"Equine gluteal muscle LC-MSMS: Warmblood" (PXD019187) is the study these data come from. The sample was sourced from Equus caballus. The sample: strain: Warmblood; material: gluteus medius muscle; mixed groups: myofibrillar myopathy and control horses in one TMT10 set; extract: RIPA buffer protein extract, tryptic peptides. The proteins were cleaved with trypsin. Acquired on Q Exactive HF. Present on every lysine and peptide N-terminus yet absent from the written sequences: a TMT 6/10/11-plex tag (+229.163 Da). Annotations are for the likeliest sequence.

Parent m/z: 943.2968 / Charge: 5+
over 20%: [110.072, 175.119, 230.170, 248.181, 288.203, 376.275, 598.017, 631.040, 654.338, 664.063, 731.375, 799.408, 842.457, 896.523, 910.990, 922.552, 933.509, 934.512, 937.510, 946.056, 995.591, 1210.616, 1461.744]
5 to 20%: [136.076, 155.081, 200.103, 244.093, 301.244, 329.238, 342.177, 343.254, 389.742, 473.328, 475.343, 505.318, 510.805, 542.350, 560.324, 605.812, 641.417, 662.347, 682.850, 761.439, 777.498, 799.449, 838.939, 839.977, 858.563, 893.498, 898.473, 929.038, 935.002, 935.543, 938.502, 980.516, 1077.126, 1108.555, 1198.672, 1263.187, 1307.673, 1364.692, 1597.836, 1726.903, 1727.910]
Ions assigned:
  175.119 y1 +R
  662.347 y6
  799.408 y7 +H
  898.473 y8 +V
  1210.616 y11 +PTN
  605.812 y11^2
  1307.673 y12 +P
  654.338 y12^2
  1364.692 y13 +G
  682.850 y13^2
  1461.744 y14 +P
  731.375 y14^2
  343.254 b1 +L
  542.350 b3 +QA
  641.417 b4 +V
  389.742 b5^2 +H
  510.805 b7^2 +LE
  839.977 b11^2
  560.324 b11^3
  896.523 b12^2 +I
  598.017 b12^3
  946.056 b13^2 +V
  631.040 b13^3
  995.591 b14^2 +V
  664.063 b14^3
  1077.126 b15^2 +Y
  1198.672 b17^2 +QD
  799.449 b17^3
  1263.187 b18^2 +E
  842.457 b18^3
  980.516 b22^3
  155.081 internal-PG
  200.103 internal-QA
  244.093 internal-QD
  110.072 immonium H
  136.076 immonium Y
  230.170 intact tag
Ranked matches:
1) LQAVHLEGDKEIVVYQDELEGDAQIPGPPTNVHASEISR, almost certain, 99%
PTMs: only the fixed ones
Calculated monoisotopic mass: 4711.4499 Da
Matched intensity: 67%
Protein: Myomesin 2 (MYOM2, F7AS17)
Location: 486-524
Observed mass: 4711.448 Da
Residues whose order the peaks leave open: Q2-A3, L6-E7, G8-E11, Q16-D17, L19-D22, A23-I25, P29-N31, A34-S38